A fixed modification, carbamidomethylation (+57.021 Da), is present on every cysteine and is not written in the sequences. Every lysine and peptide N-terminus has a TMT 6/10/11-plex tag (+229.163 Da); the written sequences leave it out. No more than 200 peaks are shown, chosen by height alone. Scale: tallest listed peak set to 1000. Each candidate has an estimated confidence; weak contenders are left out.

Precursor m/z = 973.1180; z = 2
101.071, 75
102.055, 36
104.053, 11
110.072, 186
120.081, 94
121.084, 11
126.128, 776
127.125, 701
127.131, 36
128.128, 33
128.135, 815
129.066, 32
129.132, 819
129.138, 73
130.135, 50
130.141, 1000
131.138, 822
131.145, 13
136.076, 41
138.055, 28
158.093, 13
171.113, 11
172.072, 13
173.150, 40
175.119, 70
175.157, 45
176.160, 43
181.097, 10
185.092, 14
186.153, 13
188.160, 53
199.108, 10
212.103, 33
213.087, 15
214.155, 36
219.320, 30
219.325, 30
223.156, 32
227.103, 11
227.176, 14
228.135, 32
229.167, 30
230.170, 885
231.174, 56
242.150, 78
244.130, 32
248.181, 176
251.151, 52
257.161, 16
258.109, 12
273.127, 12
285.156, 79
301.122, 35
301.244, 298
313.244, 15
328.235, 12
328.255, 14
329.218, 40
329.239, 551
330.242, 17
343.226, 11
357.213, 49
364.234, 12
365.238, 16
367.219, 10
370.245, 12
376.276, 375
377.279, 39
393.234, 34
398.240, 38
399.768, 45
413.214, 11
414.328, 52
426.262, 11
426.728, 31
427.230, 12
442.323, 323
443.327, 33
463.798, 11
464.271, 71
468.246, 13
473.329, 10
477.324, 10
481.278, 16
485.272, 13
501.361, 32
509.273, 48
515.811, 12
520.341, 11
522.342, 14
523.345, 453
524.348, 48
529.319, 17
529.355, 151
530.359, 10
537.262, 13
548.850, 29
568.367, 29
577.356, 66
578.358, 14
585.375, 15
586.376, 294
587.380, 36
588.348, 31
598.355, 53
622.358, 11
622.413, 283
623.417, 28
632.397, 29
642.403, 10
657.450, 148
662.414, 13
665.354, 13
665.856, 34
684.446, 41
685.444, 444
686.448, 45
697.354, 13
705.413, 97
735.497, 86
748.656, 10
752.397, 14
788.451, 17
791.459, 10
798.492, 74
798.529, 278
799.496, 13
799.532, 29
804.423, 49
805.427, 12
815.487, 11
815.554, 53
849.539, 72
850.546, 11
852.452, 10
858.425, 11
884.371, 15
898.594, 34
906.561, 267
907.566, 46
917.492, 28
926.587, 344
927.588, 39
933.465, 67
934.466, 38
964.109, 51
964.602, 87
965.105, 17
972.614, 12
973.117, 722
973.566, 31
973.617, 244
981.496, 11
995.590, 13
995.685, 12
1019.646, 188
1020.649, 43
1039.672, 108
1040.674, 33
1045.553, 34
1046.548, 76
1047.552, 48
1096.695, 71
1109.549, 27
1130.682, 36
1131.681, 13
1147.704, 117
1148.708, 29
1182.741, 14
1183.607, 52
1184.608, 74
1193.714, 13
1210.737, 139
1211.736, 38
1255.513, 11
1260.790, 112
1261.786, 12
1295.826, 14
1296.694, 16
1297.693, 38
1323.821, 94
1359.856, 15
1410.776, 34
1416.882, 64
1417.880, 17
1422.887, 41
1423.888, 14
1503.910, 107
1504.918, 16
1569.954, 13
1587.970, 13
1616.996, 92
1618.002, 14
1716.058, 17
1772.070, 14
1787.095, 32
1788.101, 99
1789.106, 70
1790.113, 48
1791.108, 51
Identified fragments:
y1 +K: 376.276
y2 +F: 523.345
y3 +V: 622.413
y4 +I: 735.497
y5 +N: 849.539
y6 +G: 906.561
y7 +L: 1019.646
y8 +Q: 1147.704
y9 +L: 1260.790
y10 +V: 1359.856
y11 +G: 1416.882
y12 +S: 1503.910
y13 +I: 1616.996
b1 +V: 329.239
b2 +I: 442.323
b3 +S: 529.355
b4 +G: 586.376
b5 +V: 685.444
b6 +L: 798.529
b7 +Q: 926.587
b8 +L: 1039.672
b9 +G: 1096.695
b10 +N: 1210.737
b11 +I: 1323.821
b12 +V: 1422.887
b13 +F: 1569.954
y8-NH3: 1130.682
b4-H2O: 568.367
b10-NH3: 1193.714
a1: 301.244
a2: 414.328
a3: 501.361
a5: 657.450
a7: 898.594
a10: 1182.741
a11: 1295.826
p-H2O 2+: 964.109
p-NH3 2+: 964.602
p 2+: 973.117
int(LG): 171.113
int(GN): 172.072
int(LQ-CO): 214.155
int(NI): 228.135
int(LQ): 242.150
int(SGV): 244.130
int(LGN): 285.156
int(ISGV): 357.213
int(GVLQ): 398.240
int(QLGN): 413.214
immonium Q: 101.071
immonium F: 120.081
intact tag: 230.170
reporter: 126.128
reporter: 127.125
reporter: 127.131
reporter: 128.128
reporter: 128.135
reporter: 129.132
reporter: 129.138
reporter: 130.135
reporter: 130.141
reporter: 131.138
reporter: 131.145
immonium F 13C: 121.084
intact tag 13C: 231.174
b1 13C: 330.242
y1 13C: 377.279
b2 13C: 443.327
y2 13C: 524.348
b3 13C: 530.359
b4 13C: 587.380
y3 13C: 623.417
b5 13C: 686.448
b6 13C: 799.532
y5 13C: 850.546
y6 13C: 907.566
b7 13C: 927.588
p-NH3 2+ 13C: 965.105
p 2+ 13C: 973.617
y7 13C: 1020.649
b8 13C: 1040.674
y8-NH3 13C: 1131.681
y8 13C: 1148.708
b10 13C: 1211.736
y9 13C: 1261.786
y11 13C: 1417.880
b12 13C: 1423.888
y12 13C: 1504.918
y13 13C: 1618.002
Interpretation: VISGVLQLGNIVFK, 0.99
Chemical formula: C86[13C]8H159N19[15N]2O22; Monoisotopic mass: 1944.2178 Da; Mass error: +1.9 ppm; Intensity explained: 81%; Source protein: Myosin-9 (MYH9, P35579); Position in protein: 342-355; Neutral mass: 1944.221 Da; Order taken from the database: none

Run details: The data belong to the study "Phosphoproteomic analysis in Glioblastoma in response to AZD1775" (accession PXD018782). Organism: Homo sapiens. Peptides were generated by digestion with trypsin. Fragmentation was carried out by HCD.